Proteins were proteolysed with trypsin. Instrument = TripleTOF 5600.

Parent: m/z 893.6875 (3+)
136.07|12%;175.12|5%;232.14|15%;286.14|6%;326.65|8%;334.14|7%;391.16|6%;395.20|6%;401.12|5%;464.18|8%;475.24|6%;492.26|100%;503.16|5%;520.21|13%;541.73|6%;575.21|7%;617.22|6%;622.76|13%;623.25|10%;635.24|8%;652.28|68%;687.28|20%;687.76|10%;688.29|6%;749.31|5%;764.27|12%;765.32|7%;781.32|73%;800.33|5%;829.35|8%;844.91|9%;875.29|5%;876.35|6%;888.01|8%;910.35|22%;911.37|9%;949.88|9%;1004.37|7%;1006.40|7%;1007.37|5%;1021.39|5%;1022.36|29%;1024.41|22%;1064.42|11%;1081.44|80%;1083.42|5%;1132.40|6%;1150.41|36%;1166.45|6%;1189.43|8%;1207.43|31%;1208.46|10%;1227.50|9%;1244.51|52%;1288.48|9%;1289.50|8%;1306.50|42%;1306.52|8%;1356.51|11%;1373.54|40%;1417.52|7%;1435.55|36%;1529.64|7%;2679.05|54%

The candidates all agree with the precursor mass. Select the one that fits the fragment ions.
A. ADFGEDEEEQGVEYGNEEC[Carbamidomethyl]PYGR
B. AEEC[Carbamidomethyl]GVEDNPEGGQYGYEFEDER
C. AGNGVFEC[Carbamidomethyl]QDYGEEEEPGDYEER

The answer is ADFGEDEEEQGVEYGNEEC[Carbamidomethyl]PYGR, option A. Totals of matched b and y ions: 27 for A, 2 for B and 1 for C.

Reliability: confident
Fragment matches: 136.07 immonium Y; 175.12 y1; 232.14 y2; 326.65 y5++; 334.14 b3; 391.16 b4; 395.20 y3; 464.18 int EYGN; 475.24 y4-NH3; 492.26 y4; 503.16 int EDEE; 520.21 b5; 617.22 b6-H2O; 622.76 y10++; 635.24 b6; 652.28 y5; 687.28 y11++; 764.27 b7; 765.32 y13++; 781.32 y6; 829.35 y14++; 875.29 b8-H2O; 888.01 prec-NH3+++; 910.35 y7; 949.88 y16-NH3++; 1004.37 b9-H2O; 1006.40 y8-H2O; 1022.36 b9; 1024.41 y8; 1064.42 y9-NH3; 1081.44 y9; 1132.40 b10-H2O; 1150.41 b10; 1189.43 b11-H2O; 1207.43 b11; 1227.50 y10-NH3; 1244.51 y10; 1288.48 b12-H2O; 1289.50 b12-NH3; 1306.50 b12; 1356.51 y11-NH3; 1373.54 y11; 1417.52 b13-H2O; 1435.55 b13; 1529.64 y13; 2679.05 prec